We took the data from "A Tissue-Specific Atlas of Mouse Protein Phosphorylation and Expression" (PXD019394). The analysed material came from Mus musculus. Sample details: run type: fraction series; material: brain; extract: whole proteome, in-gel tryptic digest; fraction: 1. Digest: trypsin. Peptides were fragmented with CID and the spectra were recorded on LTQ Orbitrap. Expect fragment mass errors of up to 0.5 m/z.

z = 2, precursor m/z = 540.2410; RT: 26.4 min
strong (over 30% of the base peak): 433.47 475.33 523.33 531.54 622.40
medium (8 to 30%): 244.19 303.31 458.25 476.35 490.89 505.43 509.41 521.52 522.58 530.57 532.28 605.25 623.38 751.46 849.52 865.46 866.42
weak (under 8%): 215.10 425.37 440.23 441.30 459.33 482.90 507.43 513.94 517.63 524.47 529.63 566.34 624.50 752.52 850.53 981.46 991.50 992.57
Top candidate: VDNEFD[Carbamidomethyl]QR - 0.75
Annotated peaks:
| m/z | ion |
|---|---|
| 215.10 | b2 |
| 303.31 | y2 |
| 433.47 | y6++ |
| 440.23 | b4-H2O |
| 441.30 | b4-NH3 |
| 458.25 | b4 |
| 459.33 | b4 isotope |
| 475.33 | y3 |
| 476.35 | y3 isotope |
| 490.89 | y7++ |
| 531.54 | precursor-H2O++ |
| 605.25 | b5 |
| 622.40 | y4 |
| 623.38 | y4 isotope |
| 751.46 | y5 |
| 752.52 | y5 isotope |
| 865.46 | y6 |
| 866.42 | y6 isotope |